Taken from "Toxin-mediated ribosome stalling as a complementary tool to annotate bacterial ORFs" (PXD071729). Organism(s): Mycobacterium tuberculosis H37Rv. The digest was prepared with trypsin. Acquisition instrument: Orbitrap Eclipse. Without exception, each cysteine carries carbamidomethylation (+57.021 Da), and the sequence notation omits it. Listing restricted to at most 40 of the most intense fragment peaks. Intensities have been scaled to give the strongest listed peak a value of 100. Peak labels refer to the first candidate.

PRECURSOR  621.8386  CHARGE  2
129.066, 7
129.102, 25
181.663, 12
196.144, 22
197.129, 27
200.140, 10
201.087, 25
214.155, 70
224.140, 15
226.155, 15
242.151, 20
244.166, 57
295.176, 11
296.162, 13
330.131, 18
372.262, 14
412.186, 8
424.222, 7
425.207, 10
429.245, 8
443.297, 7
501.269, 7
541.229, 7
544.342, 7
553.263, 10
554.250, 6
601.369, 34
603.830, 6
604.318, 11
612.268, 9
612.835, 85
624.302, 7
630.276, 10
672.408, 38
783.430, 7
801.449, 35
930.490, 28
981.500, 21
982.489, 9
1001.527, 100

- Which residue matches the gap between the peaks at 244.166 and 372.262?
  The distance between the peaks is 128.096, which fits the residue mass of lysine (K), 128.095.

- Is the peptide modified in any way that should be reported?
  Negative.

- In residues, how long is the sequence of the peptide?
  It contains 12 residues.

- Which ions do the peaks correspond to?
  129.066 -> internal-AG, 129.102 -> y1-H2O, 200.140 -> internal-AK, 201.087 -> internal-AE, 214.155 -> a2, 224.140 -> b2-H2O, 226.155 -> y2-H2O, 242.151 -> b2, 244.166 -> y2, 295.176 -> b3-H2O, 296.162 -> b3-NH3, 330.131 -> internal-AEE, 372.262 -> y3, 424.222 -> b4-H2O, 425.207 -> b4-NH3, 443.297 -> y4, 501.269 -> y10^2, 544.342 -> y5, 553.263 -> b5-H2O, 554.250 -> b5-NH3, 601.369 -> y6, 612.835 -> parent-H2O^2, 624.302 -> b6-H2O, 672.408 -> y7, 801.449 -> y8, 930.490 -> y9, 981.500 -> b10-H2O, 982.489 -> b10-NH3, 1001.527 -> y10

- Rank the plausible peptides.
  QIAEEAGTAKPK [99%]

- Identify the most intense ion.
  The peak at m/z 1001.527 comes from y10, that is, the last 10 residues (AEEAGTAKPK), charge 1+.

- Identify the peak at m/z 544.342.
  mz=544.342; ion=y5; description=the last 5 residues (TAKPK), charge 1+

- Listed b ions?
  b2.